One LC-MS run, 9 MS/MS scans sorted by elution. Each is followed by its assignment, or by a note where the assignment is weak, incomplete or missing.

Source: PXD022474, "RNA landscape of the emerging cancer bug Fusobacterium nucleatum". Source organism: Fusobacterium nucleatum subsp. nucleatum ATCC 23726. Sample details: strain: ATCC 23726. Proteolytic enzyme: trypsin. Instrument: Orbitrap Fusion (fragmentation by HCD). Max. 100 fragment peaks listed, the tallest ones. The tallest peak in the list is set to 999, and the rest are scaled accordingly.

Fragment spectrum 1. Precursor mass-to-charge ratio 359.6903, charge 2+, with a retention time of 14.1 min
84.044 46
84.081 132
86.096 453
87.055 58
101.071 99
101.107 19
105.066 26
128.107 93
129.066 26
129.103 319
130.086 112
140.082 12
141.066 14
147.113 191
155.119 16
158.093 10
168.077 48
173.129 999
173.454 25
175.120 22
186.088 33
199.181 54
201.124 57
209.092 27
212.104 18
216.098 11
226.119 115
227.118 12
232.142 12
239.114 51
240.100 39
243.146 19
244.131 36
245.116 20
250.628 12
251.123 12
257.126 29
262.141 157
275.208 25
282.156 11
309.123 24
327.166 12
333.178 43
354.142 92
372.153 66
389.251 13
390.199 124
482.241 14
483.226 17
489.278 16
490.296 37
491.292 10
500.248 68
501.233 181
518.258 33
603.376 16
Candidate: SIQGADK
Match probability: 0.90
Formula: C29H51N9O12; Bonds covered: 5 of 6; Observed mass: 717.366 Da; Order not shown by the fragments: S1-I2
Labelled peaks:
immonium Q-NH3 84.04
immonium K-NH3 84.08
immonium L/I 86.10
immonium Q 101.07
immonium K 101.11
GA internal 129.07
y1-H2O 129.10
y1-NH3 130.09
y1 147.11
QG-CO internal 158.09
a2 173.13
QG internal 186.09
b2 201.12
y2-H2O 244.13
y2-NH3 245.12
y5-H2O++ 250.63
QGA internal 257.13
y2 262.14
y3 333.18
QGAD internal 372.15
y4 390.20
y5-H2O 500.25
y5-NH3 501.23
y5 518.26

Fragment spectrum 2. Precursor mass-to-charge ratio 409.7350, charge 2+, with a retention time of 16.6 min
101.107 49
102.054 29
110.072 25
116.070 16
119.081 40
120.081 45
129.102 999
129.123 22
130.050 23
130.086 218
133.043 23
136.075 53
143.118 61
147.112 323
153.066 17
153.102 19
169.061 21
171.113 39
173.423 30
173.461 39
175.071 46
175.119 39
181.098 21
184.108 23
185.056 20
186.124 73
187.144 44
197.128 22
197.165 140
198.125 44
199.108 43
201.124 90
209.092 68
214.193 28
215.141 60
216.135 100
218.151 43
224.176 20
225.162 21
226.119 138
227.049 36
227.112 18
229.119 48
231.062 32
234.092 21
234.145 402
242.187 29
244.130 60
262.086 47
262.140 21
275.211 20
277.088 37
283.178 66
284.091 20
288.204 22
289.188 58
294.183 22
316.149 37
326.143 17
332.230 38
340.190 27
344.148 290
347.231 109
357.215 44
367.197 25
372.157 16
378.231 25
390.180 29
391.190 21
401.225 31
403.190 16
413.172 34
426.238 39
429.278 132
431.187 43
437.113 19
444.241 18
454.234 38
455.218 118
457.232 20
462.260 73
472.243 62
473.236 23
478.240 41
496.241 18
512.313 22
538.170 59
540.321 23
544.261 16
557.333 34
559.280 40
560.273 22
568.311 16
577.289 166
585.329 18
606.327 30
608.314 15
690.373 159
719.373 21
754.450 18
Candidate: KIDDISK
Match probability: 0.99
Formula: C35H63N9O13; Bonds covered: 6 of 6; Observed mass: 817.455 Da; Order not shown by the fragments: none
Labelled peaks:
a1 101.11
y1-H2O 129.10
y1-NH3 130.09
y1 147.11
a2 214.19
y2-H2O 216.14
b2-H2O 224.18
b2-NH3 225.16
y2 234.15
b2 242.19
b3-NH3 340.19
IDD internal 344.15
y3 347.23
b3 357.22
p-NH3++ 401.23
y4-H2O 444.24
b4-H2O 454.23
b4-NH3 455.22
IDDI internal 457.23
y4 462.26
b4 472.24
a5 557.33
y5-H2O 559.28
b5-NH3 568.31
y5 577.29
b5 585.33
y6 690.37

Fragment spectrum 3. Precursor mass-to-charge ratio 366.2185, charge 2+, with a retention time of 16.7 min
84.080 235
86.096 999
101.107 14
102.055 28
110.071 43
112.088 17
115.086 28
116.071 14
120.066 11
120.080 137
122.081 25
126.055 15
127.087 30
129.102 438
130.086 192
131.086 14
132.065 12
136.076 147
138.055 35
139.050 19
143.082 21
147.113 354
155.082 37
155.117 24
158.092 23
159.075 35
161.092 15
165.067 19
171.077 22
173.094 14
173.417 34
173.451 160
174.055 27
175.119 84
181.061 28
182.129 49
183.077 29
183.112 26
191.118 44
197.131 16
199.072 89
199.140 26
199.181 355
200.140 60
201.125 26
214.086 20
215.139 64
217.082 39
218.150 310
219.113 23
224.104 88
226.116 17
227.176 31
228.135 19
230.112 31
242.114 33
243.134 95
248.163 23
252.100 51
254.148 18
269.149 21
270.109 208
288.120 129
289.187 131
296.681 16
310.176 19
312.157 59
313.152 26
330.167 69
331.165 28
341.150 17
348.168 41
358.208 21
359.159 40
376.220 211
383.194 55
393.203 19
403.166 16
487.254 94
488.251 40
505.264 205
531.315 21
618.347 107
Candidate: IIESAAK
Match probability: 0.95
Formula: C32H58N8O11; Bonds covered: 6 of 6; Observed mass: 730.422 Da; Order not shown by the fragments: none
Labelled peaks:
immonium K-NH3 84.08
immonium L/I 86.10
immonium K 101.11
immonium E 102.06
AA-CO internal 115.09
y1-H2O 129.10
y1-NH3 130.09
AA internal 143.08
y1 147.11
SA internal 159.08
ES-H2O internal 199.07
a2 199.18
y2-H2O 200.14
y2-NH3 201.13
IE-CO internal 215.14
ES internal 217.08
y2 218.15
b2 227.18
SAA internal 230.11
IE internal 243.13
ESA-H2O internal 270.11
ESA internal 288.12
y3 289.19
IES-H2O internal 312.16
IES internal 330.17
y4-H2O 358.21
ESAA internal 359.16
y4 376.22
y5-H2O 487.25
y5 505.26
y6 618.35

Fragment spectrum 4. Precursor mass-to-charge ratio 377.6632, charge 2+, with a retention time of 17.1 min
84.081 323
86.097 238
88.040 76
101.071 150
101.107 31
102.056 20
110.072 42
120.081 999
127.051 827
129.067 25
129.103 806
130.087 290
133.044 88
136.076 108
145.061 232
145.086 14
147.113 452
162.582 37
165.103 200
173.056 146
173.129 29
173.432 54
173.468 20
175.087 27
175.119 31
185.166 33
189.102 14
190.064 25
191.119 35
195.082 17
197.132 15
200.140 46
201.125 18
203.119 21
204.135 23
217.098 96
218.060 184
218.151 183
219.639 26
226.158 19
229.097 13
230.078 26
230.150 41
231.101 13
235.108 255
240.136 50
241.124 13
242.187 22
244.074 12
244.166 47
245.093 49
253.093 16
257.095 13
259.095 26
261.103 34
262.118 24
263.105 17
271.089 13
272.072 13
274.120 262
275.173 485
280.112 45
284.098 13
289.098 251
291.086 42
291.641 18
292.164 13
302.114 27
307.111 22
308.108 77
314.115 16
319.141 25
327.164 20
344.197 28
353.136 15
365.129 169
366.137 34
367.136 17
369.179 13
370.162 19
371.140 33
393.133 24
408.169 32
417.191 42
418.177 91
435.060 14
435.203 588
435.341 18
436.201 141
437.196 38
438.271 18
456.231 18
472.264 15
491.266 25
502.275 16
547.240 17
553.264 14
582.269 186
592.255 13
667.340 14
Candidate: GDFC(cam)GAK
Match probability: 0.80
Observed mass: 753.312 Da
Labelled peaks:
immonium K-NH3 84.08
immonium D 88.04
immonium K 101.11
immonium F 120.08
y1-H2O 129.10
y1-NH3 130.09
immonium C(cam) 133.04
a2 145.06
y1 147.11
b2 173.06
y2-H2O 200.14
y2-NH3 201.13
y2 218.15
y3 275.17
C(cam)GA internal 289.10
y5++ 291.64
b3-H2O 302.11
FC(cam)G internal 365.13
y4-H2O 417.19
y4-NH3 418.18
y4 435.20
y5 582.27

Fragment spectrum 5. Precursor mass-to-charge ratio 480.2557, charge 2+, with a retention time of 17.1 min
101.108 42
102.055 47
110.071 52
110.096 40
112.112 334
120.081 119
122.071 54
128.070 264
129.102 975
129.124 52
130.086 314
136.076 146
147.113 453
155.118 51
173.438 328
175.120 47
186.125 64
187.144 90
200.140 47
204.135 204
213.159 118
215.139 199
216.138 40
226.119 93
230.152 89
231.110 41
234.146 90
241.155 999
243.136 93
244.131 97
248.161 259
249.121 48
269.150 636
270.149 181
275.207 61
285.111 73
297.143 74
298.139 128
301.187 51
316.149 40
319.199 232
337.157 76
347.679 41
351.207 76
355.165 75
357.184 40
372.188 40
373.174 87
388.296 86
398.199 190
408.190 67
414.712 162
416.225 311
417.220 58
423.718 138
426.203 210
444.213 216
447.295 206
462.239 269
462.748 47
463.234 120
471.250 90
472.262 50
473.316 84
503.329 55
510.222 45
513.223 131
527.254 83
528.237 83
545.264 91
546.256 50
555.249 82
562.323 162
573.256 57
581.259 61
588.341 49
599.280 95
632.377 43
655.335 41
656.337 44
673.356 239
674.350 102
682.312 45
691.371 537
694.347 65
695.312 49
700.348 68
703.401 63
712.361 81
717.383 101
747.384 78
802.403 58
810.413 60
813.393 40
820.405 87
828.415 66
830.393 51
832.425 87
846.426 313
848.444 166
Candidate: none found
Observed mass: 958.497 Da

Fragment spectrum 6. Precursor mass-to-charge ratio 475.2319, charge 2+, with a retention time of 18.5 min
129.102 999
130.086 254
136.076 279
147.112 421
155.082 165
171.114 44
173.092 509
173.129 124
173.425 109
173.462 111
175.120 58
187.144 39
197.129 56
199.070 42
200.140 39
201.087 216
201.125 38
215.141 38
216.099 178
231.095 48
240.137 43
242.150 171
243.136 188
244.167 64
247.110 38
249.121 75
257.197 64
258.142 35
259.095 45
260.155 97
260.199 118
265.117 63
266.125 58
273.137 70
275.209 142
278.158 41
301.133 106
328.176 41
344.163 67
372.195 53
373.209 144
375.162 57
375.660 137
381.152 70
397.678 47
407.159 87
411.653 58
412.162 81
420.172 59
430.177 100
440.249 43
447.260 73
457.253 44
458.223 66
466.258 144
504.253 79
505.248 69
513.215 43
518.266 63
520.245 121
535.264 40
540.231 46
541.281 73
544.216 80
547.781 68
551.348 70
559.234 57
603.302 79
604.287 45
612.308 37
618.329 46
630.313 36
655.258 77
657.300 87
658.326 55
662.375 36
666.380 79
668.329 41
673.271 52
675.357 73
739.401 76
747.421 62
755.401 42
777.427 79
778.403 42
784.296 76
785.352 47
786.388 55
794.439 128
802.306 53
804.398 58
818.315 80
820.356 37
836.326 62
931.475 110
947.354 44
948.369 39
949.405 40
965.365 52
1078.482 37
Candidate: YHENKMK
Match probability: 0.65
Observed mass: 948.449 Da
Labelled peaks:
y1-H2O 129.10
y1-NH3 130.09
immonium Y 136.08
y1 147.11
a2 273.14
y2 278.16
b2 301.13
b3-H2O 412.16
b3 430.18
b4 544.22
b6-H2O 785.35
y6 786.39

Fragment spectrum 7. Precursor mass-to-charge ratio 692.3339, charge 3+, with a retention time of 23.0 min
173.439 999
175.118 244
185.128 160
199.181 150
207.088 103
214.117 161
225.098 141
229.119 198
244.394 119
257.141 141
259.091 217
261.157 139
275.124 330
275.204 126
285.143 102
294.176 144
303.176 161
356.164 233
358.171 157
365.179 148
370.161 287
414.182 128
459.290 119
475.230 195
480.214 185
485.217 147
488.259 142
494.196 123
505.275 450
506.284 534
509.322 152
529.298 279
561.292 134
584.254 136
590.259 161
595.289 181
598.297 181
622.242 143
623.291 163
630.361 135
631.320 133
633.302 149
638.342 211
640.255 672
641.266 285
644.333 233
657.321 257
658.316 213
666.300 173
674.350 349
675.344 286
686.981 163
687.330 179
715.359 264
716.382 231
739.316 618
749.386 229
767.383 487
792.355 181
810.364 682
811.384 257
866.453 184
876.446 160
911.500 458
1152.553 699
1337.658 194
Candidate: HSTPC(cam)GVALGDNVEEAYKK
Match probability: 0.98
Formula: C88H139N25O31S; Bonds covered: 9 of 18; Observed mass: 2073.980 Da; Order not shown by the fragments: H1-S2, T3-G6, G10-N12, E15-Y17
Labelled peaks:
b2-H2O 207.09
b2 225.10
y2 275.20
b7++ 370.16
PC(cam)GVA internal 485.22
PC(cam)GVAL internal 598.30
b6-H2O 622.24
y5 638.34
b6 640.26
b7 739.32
y6-H2O 749.39
y6 767.38
b8-H2O 792.36
b8 810.36
y7 866.45
y10 1152.55

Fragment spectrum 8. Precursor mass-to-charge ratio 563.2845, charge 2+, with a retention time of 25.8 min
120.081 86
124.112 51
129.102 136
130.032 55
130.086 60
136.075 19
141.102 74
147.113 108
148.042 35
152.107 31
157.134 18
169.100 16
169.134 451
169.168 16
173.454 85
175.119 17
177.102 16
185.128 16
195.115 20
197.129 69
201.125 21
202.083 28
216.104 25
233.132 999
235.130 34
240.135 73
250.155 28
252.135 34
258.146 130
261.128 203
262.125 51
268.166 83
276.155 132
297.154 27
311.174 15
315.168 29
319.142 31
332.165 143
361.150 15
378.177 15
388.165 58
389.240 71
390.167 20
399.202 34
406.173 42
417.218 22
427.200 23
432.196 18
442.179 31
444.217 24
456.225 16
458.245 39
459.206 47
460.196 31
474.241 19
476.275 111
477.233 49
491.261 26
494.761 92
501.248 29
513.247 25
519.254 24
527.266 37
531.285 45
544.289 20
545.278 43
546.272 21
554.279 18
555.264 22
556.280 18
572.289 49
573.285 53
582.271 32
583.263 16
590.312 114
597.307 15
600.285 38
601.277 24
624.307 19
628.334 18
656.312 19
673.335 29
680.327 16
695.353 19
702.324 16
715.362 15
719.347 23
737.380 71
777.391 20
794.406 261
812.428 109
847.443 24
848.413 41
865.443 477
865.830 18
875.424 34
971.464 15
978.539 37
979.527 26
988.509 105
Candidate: M(ox)IAGFNSIEK
Match probability: 0.99
Formula: C49H80N12O16S; Bonds covered: 9 of 9; Observed mass: 1124.554 Da; Order not shown by the fragments: none
Labelled peaks:
immonium F 120.08
y1-H2O 129.10
y1-NH3 130.09
y1 147.11
IA-CO internal 157.13
IA internal 185.13
b2-CH4SO 197.13
SI internal 201.13
NS internal 202.08
a2 233.13
y2-H2O 258.15
b2 261.13
b3-CH4SO 268.17
y2 276.16
NSI-H2O internal 297.15
NSI internal 315.17
GFN internal 319.14
b3 332.17
y3 389.24
GFNS internal 406.17
y4 476.28
p-CH4SO++ 531.29
p-H2O++ 554.28
y5-NH3 573.29
y5 590.31
b7-CH4SO 673.34
y6 737.38
y7-NH3 777.39
y7 794.41
y8-H2O 847.44
y8-NH3 848.41
y8 865.44
y9 978.54

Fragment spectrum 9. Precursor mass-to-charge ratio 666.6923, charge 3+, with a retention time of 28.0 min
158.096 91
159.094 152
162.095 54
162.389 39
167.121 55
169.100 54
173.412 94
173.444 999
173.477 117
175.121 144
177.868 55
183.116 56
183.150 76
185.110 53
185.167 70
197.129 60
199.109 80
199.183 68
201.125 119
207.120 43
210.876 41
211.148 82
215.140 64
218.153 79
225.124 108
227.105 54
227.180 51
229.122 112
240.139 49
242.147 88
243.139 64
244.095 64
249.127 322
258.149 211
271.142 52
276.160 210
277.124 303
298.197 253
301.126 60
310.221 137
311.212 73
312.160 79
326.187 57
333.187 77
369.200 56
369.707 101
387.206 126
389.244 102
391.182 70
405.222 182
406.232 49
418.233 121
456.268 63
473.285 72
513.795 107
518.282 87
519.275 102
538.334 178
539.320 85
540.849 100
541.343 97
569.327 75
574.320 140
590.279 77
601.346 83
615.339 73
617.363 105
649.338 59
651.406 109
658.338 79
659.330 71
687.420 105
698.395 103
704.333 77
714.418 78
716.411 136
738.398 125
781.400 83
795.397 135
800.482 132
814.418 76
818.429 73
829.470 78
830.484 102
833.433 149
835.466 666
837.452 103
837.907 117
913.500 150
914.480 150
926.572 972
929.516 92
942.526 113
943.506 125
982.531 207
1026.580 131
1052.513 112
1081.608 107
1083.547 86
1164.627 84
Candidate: LKVNDLSM(ox)VFPHQANLR
Match probability: 0.90
Formula: C88H144N26O25S; Bonds covered: 8 of 16; Observed mass: 1997.055 Da; Order not shown by the fragments: L1-L6, S7-M8, A14-L16
Labelled peaks:
y1-NH3 158.10
y1 175.12
y6++ 369.71
y7++ 418.23
y4-NH3 456.27
y4 473.29
y5 601.35
y11-H2O++ 649.34
y11++ 658.34
y6 738.40
y7-NH3 818.43
y7 835.47
y8 982.53
y9 1081.61